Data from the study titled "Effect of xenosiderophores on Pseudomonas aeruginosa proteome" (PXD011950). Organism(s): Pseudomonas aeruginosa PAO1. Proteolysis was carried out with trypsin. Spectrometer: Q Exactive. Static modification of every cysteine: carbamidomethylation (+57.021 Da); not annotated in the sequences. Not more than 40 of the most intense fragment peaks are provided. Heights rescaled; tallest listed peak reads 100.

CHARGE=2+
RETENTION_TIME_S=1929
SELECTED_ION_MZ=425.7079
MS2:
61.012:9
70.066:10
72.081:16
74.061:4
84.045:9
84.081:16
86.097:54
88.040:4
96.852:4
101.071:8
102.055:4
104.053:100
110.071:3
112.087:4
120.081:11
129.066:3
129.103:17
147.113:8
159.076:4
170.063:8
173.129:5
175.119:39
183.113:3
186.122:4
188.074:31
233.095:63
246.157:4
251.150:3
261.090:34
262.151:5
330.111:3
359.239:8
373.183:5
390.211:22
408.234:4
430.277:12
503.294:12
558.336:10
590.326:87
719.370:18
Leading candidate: MESIQSR, very high
Monoisotopic mass: 849.4015 Da
Error: -0.2 ppm
Bond coverage: 6 of 6
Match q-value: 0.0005
Order not fixed by the main ion series: none
Peaks accounted for: 175.119 [y1] | 262.151 [y2] | 390.211 [y3] | 503.294 [y4] | 590.326 [y5] | 719.370 [y6] | 261.090 [b2] | 373.183 [y3-NH3] | 330.111 [b3-H2O] | 233.095 [a2] | 84.045 [E-H2O immonium] | 86.097 [L/I immonium] | 101.071 [Q immonium] | 102.055 [E immonium] | 104.053 [M immonium] | 112.087 [R-NH3 immonium]